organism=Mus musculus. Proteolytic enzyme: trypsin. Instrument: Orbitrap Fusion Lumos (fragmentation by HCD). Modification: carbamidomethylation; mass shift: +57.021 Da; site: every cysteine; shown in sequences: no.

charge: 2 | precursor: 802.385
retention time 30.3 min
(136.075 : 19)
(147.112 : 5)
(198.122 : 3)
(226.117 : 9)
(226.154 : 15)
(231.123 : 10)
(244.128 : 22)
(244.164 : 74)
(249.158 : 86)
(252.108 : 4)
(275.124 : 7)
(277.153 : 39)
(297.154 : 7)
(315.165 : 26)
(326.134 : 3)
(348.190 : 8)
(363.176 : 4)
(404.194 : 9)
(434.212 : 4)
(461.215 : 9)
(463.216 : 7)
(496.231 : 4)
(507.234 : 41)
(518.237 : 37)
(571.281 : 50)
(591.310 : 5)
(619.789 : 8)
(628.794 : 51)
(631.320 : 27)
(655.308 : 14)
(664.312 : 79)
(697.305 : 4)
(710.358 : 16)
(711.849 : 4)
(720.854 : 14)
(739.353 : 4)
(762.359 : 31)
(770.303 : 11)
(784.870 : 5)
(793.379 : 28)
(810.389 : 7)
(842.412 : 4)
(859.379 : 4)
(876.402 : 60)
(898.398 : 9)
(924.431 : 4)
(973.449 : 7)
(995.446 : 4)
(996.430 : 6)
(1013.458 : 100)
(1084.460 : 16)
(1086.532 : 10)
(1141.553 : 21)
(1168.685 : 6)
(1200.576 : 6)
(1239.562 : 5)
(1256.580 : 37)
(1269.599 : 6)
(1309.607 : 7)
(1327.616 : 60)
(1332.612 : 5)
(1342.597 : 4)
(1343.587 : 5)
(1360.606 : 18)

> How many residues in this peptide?
Residues: 14.

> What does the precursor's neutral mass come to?
The value is 1602.755 Da, the product of (m/z − 1.00728) and 2.

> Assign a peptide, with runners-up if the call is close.
YIADKHNMLGGCPK, 99%

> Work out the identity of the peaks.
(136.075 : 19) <immonium Y>
(147.112 : 5) <y(1)>
(198.122 : 3) <?>
(226.117 : 9) <?>
(226.154 : 15) <y(2)-H2O>
(231.123 : 10) <?>
(244.128 : 22) <int(DK)>
(244.164 : 74) <y(2)>
(249.158 : 86) <a(2)>
(252.108 : 4) <int(HN)>
(275.124 : 7) <?>
(277.153 : 39) <b(2)>
(297.154 : 7) <?>
(315.165 : 26) <int(ADK)>
(326.134 : 3) <?>
(348.190 : 8) <b(3)>
(363.176 : 4) <?>
(404.194 : 9) <y(3)>
(434.212 : 4) <?>
(461.215 : 9) <y(4)>
(463.216 : 7) <b(4)>
(496.231 : 4) <int(HNML)>
(507.234 : 41) <y(9)²⁺>
(518.237 : 37) <y(5)>
(571.281 : 50) <y(10)²⁺>
(591.310 : 5) <b(5)>
(619.789 : 8) <y(11)-H2O²⁺>
(628.794 : 51) <y(11)²⁺>
(631.320 : 27) <y(6)>
(655.308 : 14) <y(12)-H2O²⁺>
(664.312 : 79) <y(12)²⁺>
(697.305 : 4) <?>
(710.358 : 16) <b(6)-H2O>
(711.849 : 4) <y(13)-H2O²⁺>
(720.854 : 14) <y(13)²⁺>
(739.353 : 4) <?>
(762.359 : 31) <y(7)>
(770.303 : 11) <?>
(784.870 : 5) <?>
(793.379 : 28) <precursor-H2O²⁺>
(810.389 : 7) <?>
(842.412 : 4) <b(7)>
(859.379 : 4) <y(8)-NH3>
(876.402 : 60) <y(8)>
(898.398 : 9) <?>
(924.431 : 4) <?>
(973.449 : 7) <b(8)>
(995.446 : 4) <?>
(996.430 : 6) <y(9)-NH3>
(1013.458 : 100) <y(9)>
(1084.460 : 16) <?>
(1086.532 : 10) <b(9)>
(1141.553 : 21) <y(10)>
(1168.685 : 6) <?>
(1200.576 : 6) <b(11)>
(1239.562 : 5) <y(11)-NH3>
(1256.580 : 37) <y(11)>
(1269.599 : 6) <?>
(1309.607 : 7) <y(12)-H2O>
(1327.616 : 60) <y(12)>
(1332.612 : 5) <a(12)>
(1342.597 : 4) <b(12)-H2O>
(1343.587 : 5) <b(12)-NH3>
(1360.606 : 18) <b(12)>

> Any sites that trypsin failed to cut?
Yes, 1; the enzyme did not cut after K5.

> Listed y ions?
y1, y2, y3, y4, y5, y6, y7, y8, y9, y10, y11, y12 and y13.